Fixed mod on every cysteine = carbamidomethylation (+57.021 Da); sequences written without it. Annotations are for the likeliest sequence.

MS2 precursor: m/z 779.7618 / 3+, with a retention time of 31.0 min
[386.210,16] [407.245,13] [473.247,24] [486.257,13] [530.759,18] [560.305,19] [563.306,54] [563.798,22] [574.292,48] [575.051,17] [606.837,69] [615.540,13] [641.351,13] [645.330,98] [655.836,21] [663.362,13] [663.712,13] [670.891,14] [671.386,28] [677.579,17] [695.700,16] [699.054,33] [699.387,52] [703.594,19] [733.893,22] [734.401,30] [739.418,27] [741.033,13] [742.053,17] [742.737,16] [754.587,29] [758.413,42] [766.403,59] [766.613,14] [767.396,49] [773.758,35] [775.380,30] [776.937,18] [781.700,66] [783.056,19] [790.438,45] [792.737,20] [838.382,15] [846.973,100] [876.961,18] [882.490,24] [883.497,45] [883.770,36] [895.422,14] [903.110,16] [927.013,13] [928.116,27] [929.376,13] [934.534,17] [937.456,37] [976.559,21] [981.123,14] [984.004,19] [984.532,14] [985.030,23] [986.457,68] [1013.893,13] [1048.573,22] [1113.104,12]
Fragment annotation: 386.210 = y4, 473.247 = y5, 486.257 = b4, 563.306 = b9^2, 574.292 = y6, 606.837 = y12^2, 645.330 = y7, 670.891 = y13^2, 699.054 = y19^3, 699.387 = y19^3 M+1, 733.893 = b12^2, 734.401 = b12^2 M+1, 739.418 = y14^2, 758.413 = y8, 773.758 = prec-H2O^3, 790.438 = b13^2, 846.973 = b14^2, 882.490 = b15^2
Proposed peptides:
* IEKDVFQHKPMLLLATSPGGR	99%
PTMs: none; Mass error: -1.7 ppm; Intensity explained: 42%; Bond coverage: 11 of 20; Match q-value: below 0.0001; Measured neutral mass: 2336.264 Da; Order not shown by the fragments: I1-E2, K3-D4, V5-Q7, P10-L12, P18-R21

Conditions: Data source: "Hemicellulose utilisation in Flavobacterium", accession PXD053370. Sample species: Flavobacterium sp. F52. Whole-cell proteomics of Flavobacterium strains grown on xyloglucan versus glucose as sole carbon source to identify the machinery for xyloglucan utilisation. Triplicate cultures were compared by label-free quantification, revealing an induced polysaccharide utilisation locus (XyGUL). Sample details: strain: DSM2064 (UW101); material: whole cells; medium: minimal A medium with glucose. The protease here was trypsin. These spectra were measured on Orbitrap Fusion.